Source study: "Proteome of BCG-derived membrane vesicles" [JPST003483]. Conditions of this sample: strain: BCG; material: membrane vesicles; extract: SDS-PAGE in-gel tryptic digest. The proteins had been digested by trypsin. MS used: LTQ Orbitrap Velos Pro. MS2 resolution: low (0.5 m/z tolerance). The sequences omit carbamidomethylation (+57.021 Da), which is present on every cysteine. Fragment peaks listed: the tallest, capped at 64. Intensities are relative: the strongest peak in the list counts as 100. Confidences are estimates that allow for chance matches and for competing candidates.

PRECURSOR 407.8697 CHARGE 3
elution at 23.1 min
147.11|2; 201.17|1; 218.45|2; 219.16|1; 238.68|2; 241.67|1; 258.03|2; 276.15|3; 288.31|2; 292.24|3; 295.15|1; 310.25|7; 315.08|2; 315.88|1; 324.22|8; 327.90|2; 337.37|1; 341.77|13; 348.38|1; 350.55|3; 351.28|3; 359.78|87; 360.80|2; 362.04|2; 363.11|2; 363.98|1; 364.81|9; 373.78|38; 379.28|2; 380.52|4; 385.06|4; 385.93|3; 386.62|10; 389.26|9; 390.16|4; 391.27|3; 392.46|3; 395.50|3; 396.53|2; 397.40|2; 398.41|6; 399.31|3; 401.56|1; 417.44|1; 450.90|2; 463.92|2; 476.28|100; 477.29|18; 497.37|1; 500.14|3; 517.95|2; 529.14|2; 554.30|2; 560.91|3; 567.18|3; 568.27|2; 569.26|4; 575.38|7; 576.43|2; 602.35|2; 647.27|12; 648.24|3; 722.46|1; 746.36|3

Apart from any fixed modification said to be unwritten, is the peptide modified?
Yes, it is modified: oxidation on M5.

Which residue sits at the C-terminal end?
Lysine, symbol K.

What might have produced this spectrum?
TGHGM[Oxidation]FVSIEK - 0.99

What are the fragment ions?
276.15 [y(2)]; 389.26 [y(3)]; 476.28 [y(4)]; 575.38 [y(5)]; 288.31 [y(5)^2]; 560.91 [y(10)^2]; 500.14 [b(5)]; 647.27 [b(6)]; 324.22 [b(6)^2]; 746.36 [b(7)]; 373.78 [b(7)^2]; 364.81 [b(7)-H2O^2]; 477.29 [y(4) isotope]; 576.43 [y(5) isotope]; 648.24 [b(6) isotope]

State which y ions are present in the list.
y2, y3, y4, y5 and y10.

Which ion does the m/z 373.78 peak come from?
Assignment for m/z 373.78: b(7)^2, i.e. the first 7 residues (TGHGMFV), charge 2+.

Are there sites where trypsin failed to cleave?
Missed cleavages: none.